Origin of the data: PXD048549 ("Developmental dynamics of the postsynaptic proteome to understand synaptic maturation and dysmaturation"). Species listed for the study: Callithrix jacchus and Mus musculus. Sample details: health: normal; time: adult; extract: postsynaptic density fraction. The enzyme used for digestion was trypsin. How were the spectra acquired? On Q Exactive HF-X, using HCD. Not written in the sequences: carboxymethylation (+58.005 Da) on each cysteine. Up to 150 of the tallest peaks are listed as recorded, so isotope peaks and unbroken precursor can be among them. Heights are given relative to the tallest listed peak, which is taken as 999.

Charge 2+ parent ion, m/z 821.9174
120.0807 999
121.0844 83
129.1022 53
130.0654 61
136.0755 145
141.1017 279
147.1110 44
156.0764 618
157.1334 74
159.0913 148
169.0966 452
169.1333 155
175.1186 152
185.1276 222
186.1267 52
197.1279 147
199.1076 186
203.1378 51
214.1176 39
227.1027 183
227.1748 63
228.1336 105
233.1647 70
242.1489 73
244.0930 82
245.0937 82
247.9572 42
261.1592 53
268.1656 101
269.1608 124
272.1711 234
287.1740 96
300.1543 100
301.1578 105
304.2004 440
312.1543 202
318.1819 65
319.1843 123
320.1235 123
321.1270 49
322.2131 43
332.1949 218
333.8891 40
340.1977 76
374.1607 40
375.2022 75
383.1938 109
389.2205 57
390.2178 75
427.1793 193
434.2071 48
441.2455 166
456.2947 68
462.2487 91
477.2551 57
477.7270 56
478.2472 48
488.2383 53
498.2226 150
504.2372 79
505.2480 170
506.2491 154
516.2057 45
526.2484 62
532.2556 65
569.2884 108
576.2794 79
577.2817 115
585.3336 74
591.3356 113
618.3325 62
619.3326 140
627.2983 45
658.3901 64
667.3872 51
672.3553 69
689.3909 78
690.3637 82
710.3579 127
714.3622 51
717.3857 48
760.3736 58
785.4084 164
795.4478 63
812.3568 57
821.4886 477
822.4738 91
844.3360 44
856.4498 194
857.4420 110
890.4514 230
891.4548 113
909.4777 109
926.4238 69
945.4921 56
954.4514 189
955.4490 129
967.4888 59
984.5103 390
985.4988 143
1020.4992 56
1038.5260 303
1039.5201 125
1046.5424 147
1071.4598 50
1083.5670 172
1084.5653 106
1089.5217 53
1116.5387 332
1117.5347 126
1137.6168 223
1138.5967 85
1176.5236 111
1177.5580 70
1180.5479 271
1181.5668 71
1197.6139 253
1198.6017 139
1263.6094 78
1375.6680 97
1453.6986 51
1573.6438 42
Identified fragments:
| m/z | ion |
|---|---|
| 136.0755 | immonium Y |
| 141.1017 | a2 |
| 156.0764 | y1 |
| 169.0966 | b2 |
| 268.1656 | b3 |
| 269.1608 | y2 |
| 340.1977 | y3 |
| 383.1938 | b4 |
| 441.2455 | y4 |
| 498.2226 | b5 |
| 717.3857 | y6 |
| 945.4921 | y8 |
| 1046.5424 | y9 |
| 1089.5217 | b10 |
| 1375.6680 | y12 |
Match: APVDDVTLDYLTALH
How sure: 99%
Modified residues: none
Molecular formula: C74H115N17O25
Precursor mass error: -2.9 ppm
Matched intensity: 17%
Cleavages seen: 12 of 14
Neutral mass: 1641.820 Da
Cleavage: one end was not made by the enzyme